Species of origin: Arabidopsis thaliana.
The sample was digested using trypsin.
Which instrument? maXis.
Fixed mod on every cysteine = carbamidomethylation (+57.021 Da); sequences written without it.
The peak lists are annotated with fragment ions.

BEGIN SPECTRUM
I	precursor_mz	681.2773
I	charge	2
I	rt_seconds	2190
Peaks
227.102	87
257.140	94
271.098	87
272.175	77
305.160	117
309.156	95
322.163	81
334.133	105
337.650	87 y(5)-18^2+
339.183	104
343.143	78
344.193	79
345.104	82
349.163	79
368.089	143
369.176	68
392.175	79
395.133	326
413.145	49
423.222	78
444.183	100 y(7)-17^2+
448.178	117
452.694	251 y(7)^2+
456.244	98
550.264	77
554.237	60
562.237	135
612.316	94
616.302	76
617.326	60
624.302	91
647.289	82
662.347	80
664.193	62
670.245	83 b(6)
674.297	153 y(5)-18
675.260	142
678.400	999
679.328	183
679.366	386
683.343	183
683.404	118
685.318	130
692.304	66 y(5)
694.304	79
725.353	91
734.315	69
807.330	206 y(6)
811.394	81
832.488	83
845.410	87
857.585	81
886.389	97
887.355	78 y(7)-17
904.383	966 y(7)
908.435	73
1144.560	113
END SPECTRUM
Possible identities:
  [Gln->pyro-Glu]-QMTNPDQEMER (90%)
PTMs: cyclisation to pyroglutamate on the N-terminus
Molecular formula: C53H84N16O22S2
Calculated mass: 1360.5388 Da
Precursor error: +1.0 ppm
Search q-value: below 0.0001